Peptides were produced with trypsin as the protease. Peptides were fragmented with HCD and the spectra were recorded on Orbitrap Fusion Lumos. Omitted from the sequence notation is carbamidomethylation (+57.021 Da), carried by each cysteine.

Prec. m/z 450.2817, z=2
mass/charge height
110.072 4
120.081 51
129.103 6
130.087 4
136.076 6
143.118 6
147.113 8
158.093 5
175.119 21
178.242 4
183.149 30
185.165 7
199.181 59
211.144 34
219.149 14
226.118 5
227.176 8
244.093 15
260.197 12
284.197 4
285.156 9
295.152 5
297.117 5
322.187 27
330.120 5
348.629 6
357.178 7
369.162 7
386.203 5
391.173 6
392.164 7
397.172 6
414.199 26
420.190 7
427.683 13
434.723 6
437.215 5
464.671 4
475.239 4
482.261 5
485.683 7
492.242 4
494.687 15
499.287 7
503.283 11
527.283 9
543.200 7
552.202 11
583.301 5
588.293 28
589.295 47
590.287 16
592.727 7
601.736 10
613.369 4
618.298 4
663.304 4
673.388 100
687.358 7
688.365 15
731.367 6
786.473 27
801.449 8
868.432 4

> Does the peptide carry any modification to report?
No, nothing to report.

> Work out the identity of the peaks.
673.39 = y6, 199.18 = a2, 786.47 = y7, 414.20 = internal GINE, 260.20 = y2, 503.28 = y4, 285.16 = internal GIN, 227.18 = b2, 147.11 = y1, 357.18 = internal INE, 129.10 = y1-H2O, 284.20 = b3, 130.09 = y1-NH3

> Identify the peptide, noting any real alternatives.
IIGINEIK
Confidence: near certain

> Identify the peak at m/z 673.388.
m/z 673.388 is due to y6, that is, the last 6 residues (GINEIK), charge 1+.

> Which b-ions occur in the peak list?
b2 and b3.